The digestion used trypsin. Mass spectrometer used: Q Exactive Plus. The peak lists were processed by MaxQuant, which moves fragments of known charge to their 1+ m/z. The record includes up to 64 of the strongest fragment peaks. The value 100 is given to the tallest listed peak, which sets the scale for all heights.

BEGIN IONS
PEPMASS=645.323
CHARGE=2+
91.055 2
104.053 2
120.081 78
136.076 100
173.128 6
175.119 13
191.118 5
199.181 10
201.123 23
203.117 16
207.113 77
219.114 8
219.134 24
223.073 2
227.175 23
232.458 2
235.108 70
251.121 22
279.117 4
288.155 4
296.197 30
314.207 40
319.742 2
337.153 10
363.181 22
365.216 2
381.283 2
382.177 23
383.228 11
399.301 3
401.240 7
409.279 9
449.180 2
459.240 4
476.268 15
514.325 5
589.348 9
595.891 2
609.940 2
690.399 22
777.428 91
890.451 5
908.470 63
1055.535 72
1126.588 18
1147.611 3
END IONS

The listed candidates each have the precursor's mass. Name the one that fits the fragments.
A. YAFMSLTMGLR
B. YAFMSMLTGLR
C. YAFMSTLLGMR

Answer: C

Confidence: 0.99
Peak annotations: 136.076 immonium Y; 777.428 y7; 120.081 immonium F; 207.113 a2; 1055.535 y9; 235.108 b2; 908.470 y8; 382.177 b3; 227.175 int LL; 251.121 int FM-CO; 363.181 y3; 690.399 y6; 1126.588 y10; 476.268 y4; 175.119 y1; 199.181 int LL-CO; 589.348 y5; 219.114 int AF; 191.118 int AF-CO; 890.451 y8-H2O; 279.117 int FM; 459.240 y4-NH3; 104.053 immonium M